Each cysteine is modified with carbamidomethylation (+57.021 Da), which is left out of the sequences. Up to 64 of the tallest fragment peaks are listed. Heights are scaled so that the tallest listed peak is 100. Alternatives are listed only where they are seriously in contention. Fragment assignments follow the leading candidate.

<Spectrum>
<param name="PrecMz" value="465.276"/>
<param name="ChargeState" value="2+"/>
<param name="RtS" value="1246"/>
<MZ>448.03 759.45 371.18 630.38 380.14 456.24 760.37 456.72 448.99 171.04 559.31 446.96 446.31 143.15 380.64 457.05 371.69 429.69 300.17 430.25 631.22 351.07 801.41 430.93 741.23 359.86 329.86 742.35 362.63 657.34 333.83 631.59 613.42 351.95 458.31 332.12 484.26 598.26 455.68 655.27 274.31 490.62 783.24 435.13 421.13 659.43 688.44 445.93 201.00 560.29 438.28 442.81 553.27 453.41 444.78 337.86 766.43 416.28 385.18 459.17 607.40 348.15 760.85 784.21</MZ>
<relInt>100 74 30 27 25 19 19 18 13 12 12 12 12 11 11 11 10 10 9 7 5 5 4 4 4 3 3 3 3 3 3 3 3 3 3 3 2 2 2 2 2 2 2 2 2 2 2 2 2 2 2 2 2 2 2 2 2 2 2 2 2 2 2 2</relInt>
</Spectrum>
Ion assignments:
| m/z | ion |
|---|---|
| 332.12 | y3 +GKK |
| 446.31 | y4 +N |
| 559.31 | y5 +L |
| 630.38 | y6 +A |
| 759.45 | y7 +E |
| 380.14 | y7(2+) |
| 429.69 | y8(2+) +V |
| 171.04 | b2 +AV |
| 300.17 | b3 +E |
| 371.18 | b4 +A |
| 484.26 | b5 +L |
| 598.26 | b6 +N |
| 655.27 | b7 +G |
| 613.42 | y6-NH3 |
| 143.15 | a2 |
| 560.29 | y5+i |
| 631.22 | y6+i |
| 760.37 | y7+i |
Assignment: AVEALNGKK
Confidence in the match: 99%
Elemental formula: C40H72N12O13
Theoretical neutral mass: 928.5342 Da
Cleavages seen: 7 of 8
Measured neutral mass: 928.537 Da

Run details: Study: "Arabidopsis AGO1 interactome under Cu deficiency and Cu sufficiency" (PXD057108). Sample species: Arabidopsis thaliana. Sample details: strain: Col-0; material: seedlings; time: 12 days growth; extract: Strep-Tactin affinity purification of TST-AGO1 complexes. Cleaved with trypsin. Fragment spectra were generated by CID and measured on Orbitrap Fusion. Low-resolution MS/MS; allow 0.5 m/z on fragment masses.